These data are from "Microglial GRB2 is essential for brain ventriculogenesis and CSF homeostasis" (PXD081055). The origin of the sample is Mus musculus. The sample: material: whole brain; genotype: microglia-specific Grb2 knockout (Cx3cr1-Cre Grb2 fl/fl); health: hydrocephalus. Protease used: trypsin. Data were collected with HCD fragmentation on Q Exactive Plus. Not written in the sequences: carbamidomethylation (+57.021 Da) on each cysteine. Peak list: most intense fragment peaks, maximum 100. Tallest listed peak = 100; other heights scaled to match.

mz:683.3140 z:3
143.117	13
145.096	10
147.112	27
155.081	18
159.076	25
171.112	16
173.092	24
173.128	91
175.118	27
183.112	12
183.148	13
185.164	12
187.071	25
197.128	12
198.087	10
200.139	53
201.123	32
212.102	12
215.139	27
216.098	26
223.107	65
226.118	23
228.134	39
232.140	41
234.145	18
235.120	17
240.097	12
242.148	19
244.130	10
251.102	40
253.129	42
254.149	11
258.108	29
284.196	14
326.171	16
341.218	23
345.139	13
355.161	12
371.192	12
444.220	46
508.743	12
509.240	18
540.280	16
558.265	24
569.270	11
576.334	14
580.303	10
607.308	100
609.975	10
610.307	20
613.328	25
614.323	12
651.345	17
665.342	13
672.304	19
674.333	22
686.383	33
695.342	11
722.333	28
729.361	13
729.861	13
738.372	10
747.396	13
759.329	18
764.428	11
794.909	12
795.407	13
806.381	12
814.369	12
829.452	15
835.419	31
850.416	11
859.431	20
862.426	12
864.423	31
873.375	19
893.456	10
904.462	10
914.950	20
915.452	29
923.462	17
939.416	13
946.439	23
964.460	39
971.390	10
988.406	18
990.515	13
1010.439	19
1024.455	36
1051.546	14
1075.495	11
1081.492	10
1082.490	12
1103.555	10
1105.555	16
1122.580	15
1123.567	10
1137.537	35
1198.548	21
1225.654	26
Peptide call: SYLGPGSTSPLDNSNNPN[Deamidated]GR, confident
Mass error: -2.0 ppm; Source protein: Sodium-dependent neutral amino acid transporter SLC6A17 (Slc6a17, Q8BJI1); Taxon: Mus musculus; Precursor neutral mass: 2046.920 Da
Peak assignments:
ion	m/z
y1	175.12
a2	223.11
y2	232.14
b2	251.10
y4	444.22
y5	558.27
y6	672.30
y7	759.33
y16^2	814.37
y8	873.38
y9-NH3	971.39
y9	988.41
y11	1198.55